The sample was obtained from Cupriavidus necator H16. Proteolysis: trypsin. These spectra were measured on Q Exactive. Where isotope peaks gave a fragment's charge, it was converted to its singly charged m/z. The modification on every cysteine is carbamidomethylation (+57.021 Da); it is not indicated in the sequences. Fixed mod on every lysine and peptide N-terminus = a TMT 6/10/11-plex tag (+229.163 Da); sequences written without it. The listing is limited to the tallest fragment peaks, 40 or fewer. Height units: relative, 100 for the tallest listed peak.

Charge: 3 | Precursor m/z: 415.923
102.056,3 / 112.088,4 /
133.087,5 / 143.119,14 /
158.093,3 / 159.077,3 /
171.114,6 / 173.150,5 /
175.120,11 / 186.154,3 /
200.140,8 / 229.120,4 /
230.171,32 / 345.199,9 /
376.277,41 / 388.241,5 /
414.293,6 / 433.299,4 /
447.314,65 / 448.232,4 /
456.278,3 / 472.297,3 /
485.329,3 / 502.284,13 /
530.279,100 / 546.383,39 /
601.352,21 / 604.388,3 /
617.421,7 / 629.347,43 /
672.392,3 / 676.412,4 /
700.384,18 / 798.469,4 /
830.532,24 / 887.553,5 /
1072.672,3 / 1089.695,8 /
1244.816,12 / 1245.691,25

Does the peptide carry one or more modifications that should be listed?
Modifications to report: none.

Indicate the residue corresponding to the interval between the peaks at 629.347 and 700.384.
The gap amounts to 71.037; the matching residue is alanine (A) at residue mass 71.037.

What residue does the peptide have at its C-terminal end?
Lysine, K.

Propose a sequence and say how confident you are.
DANVAVAK
Estimated probability: 99%
Other candidates: n/a

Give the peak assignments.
[(376.277, "y1"), (447.314, "y2"), (546.383, "y3"), (617.421, "y4"), (830.532, "y6"), (345.199, "b1"), (530.279, "b3"), (629.347, "b4"), (700.384, "b5"), (388.241, "a2"), (502.284, "a3"), (601.352, "a4"), (672.392, "a5"), (143.119, "int VA-CO"), (171.114, "int VA"), (230.171, "tag ion")]

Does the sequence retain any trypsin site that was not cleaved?
There are none.

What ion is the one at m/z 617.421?
For m/z 617.421, the assignment is y4: the last 4 residues (AVAK), charge 1+.

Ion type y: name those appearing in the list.
y1, y2, y3, y4 and y6.

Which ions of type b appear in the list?
b1, b3, b4 and b5.